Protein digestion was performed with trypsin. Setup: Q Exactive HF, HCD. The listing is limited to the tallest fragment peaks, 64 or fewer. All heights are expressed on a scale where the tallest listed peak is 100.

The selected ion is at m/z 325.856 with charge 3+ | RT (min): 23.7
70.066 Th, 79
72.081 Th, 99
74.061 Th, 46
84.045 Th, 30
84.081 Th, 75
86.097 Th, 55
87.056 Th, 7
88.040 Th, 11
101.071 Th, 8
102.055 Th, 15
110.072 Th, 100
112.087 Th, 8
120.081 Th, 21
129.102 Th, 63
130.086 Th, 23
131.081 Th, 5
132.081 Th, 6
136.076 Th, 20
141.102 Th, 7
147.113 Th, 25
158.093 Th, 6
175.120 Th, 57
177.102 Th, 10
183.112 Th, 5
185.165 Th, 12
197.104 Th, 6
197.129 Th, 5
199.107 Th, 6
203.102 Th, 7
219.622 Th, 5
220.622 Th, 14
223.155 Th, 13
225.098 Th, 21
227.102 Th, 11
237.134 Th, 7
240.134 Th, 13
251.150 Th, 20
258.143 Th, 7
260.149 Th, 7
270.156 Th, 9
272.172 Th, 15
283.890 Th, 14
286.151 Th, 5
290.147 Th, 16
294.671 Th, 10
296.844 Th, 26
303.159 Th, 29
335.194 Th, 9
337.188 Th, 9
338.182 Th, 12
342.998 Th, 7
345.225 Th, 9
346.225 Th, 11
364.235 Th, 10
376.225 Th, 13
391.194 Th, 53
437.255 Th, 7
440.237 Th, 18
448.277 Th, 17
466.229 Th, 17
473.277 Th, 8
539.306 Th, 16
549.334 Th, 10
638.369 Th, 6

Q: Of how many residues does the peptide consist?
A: 8 amino acid residues.

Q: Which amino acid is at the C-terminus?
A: Arginine, R.

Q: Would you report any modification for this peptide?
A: No, none to report.

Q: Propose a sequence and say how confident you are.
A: SHLVVHQR
Assignment confidence: very strong
Other possibilities: none

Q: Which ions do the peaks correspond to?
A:
- 72.081: imm. V
- 84.045: imm. Q-NH3
- 86.097: imm. L/I
- 101.071: imm. Q
- 110.072: imm. H
- 112.087: imm. R-NH3
- 158.093: y1-NH3
- 175.120: y1
- 197.104: a2
- 220.622: y3^2+
- 225.098: b2
- 270.156: y4^2+
- 286.151: y2-NH3
- 296.844: y7^3+
- 337.188: b6^2+
- 338.182: b3
- 437.255: b4
- 440.237: y3
- 539.306: y4
- 638.369: y5